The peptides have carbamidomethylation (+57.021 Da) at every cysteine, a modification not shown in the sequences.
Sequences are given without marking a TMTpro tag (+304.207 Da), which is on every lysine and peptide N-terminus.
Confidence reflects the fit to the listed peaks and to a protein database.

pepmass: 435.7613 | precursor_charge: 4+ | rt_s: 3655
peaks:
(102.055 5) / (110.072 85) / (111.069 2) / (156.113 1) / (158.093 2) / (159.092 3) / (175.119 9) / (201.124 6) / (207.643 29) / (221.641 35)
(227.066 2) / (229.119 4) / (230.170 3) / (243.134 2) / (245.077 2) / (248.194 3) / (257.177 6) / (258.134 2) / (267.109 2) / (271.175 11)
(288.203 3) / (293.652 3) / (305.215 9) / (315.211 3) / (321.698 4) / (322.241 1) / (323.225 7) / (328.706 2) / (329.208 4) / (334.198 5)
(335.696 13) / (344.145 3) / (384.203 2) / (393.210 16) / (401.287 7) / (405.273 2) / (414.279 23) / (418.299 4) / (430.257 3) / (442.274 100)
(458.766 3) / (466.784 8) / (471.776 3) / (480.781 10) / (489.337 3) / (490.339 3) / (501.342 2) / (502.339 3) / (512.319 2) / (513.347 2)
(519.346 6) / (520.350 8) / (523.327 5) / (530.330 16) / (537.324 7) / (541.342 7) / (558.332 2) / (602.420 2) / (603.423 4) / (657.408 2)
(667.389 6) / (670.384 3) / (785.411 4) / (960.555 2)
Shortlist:
#1 RNLNGTLHELLR (0.99)
Modifications: only the fixed ones
Calculated monoisotopic mass: 1739.0127 Da
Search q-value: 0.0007
From protein: Delta-1-pyrroline-5-carboxylate synthase (ALDH18A1, P54886)
Species: Homo sapiens
Measured neutral mass: 1739.016 Da
Fragment ions: [(102.055, "E immonium"), (110.072, "H immonium"), (158.093, "y1-NH3"), (175.119, "y1"), (271.175, "y2-NH3"), (288.203, "y2"), (305.215, "cleaved tag"), (334.198, "y5++"), (401.287, "y3"), (430.257, "b5++"), (471.776, "b6-H2O++"), (480.781, "b6++"), (512.319, "y4-H2O"), (530.330, "y4"), (537.324, "b7++"), (558.332, "b2-NH3"), (667.389, "y5"), (960.555, "b6")]

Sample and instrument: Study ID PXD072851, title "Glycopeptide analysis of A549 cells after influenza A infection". Sample conditions: organism: Homo sapiens; influenza A virus; strain: A549; material: cells; fraction: F13. Digestion protease: trypsin. Peptide fragmentation: HCD.